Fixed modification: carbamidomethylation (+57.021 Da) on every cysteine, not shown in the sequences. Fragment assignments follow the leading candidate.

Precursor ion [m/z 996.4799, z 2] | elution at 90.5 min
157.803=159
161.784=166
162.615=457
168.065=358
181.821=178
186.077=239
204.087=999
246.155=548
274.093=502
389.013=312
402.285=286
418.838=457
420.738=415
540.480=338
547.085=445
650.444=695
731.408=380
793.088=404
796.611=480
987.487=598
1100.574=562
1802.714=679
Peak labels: 246.155 -> y2, 987.487 -> y8, 1100.574 -> y9
Peptide: LQQQNS[Phospho]ILQEQLQDAR (possible, 60%) / something else (possible, 40%)
Precursor neutral mass: 1990.945 Da

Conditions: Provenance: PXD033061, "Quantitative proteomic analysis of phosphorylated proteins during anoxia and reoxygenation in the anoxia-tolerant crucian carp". Material from Carassius carassius was analysed. The sample: material: brain; extract: phosphopeptides (TiO2 enrichment). The peptides come from proteins digested with trypsin. Data were collected on Q Exactive.